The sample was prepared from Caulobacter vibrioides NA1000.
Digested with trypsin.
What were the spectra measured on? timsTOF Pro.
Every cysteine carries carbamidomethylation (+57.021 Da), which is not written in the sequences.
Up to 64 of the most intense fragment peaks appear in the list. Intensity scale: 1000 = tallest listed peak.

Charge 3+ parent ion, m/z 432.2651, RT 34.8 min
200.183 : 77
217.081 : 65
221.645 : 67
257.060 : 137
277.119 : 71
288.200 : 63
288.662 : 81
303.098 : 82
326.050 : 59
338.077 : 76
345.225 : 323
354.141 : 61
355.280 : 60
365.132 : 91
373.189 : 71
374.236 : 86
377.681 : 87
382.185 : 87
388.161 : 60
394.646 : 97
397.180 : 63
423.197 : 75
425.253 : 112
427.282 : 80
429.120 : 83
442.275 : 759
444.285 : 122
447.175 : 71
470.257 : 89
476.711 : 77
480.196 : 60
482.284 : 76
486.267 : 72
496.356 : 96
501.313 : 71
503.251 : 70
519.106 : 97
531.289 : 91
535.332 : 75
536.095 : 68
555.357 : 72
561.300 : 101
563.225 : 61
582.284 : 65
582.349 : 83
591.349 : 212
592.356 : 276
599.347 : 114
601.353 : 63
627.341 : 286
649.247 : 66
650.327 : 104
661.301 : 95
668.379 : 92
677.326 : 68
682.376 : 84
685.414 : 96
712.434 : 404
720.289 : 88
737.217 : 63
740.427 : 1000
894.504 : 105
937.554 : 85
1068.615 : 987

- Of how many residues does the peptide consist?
  11 residues.

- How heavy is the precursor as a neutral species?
  1293.773 Da, from (m/z − 1.00728) × 3.

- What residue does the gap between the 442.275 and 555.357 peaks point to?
  The spacing comes out at 113.082. That corresponds to leucine or isoleucine (L/I), residue mass 113.084.

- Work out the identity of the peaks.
  - 345.225: y3 +VAR
- 442.275: y4 +P
- 221.645: y4^2+
- 555.357: y5 +L
- 1068.615: y9
- 591.349: y10^2+ +L
- 496.356: b4
- 740.427: b6 +DE
- 425.253: y4-NH3
- 582.349: y10-H2O^2+
- 712.434: a6

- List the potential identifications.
  LLLRDELPVAR
How sure: very strong, 99%

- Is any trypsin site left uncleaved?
  Missed after R4; count 1.

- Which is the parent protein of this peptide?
  DUF2336 domain-containing protein (CCNA_00997, A0A0H3C584), residues 85 to 95.